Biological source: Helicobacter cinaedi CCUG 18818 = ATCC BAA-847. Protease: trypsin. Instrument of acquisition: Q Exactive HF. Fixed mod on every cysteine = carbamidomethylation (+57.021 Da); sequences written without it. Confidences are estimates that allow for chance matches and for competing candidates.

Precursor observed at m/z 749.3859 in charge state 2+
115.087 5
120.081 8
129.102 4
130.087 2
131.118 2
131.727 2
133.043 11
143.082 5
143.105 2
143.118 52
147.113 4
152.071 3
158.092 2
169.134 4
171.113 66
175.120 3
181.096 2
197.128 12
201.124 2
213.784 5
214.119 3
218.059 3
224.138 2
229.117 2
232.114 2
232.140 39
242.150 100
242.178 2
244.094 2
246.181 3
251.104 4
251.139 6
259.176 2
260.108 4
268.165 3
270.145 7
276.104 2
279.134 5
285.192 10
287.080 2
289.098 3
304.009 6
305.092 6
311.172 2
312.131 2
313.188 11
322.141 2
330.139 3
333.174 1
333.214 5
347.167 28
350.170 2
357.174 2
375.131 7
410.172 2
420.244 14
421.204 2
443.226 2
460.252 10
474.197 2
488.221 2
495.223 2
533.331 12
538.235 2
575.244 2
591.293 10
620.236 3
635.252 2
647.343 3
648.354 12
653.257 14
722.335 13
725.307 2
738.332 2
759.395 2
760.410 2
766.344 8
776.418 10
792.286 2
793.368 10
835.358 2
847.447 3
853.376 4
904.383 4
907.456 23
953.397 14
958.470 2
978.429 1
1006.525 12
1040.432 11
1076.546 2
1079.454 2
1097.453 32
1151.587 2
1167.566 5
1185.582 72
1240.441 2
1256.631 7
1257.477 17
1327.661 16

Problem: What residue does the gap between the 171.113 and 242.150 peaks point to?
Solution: Measured gap 71.037 versus residue mass 71.037: a match to alanine (A).

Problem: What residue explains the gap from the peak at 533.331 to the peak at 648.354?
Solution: Peak-to-peak difference 115.023; matches aspartate (D), residue mass 115.027.

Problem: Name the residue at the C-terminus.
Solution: Lysine, i.e. K.

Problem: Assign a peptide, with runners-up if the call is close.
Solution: AVAAYVM[Oxidation]QDISSVK - 99%

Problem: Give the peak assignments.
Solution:
115.087 → internal AA-CO
129.102 → y1-H2O
130.087 → y1-NH3
143.082 → internal AA
143.118 → a2
147.113 → y1
171.113 → b2
201.124 → internal IS
224.138 → b3-H2O
229.117 → internal DI
242.150 → b3
244.094 → internal QD
246.181 → y2
276.104 → internal M[Oxidation]Q
285.192 → a4
313.188 → b4
333.214 → y3
410.172 → internal YVM[Oxidation]
420.244 → y4
533.331 → y5
538.235 → internal YVM[Oxidation]Q
648.354 → y6
759.395 → y7-NH3
776.418 → y7
1167.566 → y10-H2O
1185.582 → y10
1256.631 → y11
1327.661 → y12

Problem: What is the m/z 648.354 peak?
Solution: The ion y6 gives the peak at m/z 648.354; it corresponds to the last 6 residues (DISSVK), charge 1+.

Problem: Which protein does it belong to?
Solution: Cytochrome c oxidase subunit III (fixP, A0AAI8QI59), residues 183 to 196.

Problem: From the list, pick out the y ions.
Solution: y1, y2, y3, y4, y5, y6, y7, y10, y11 and y12.

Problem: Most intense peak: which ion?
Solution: You are looking at b3 at m/z 242.150, which corresponds to the first 3 residues (AVA), charge 1+.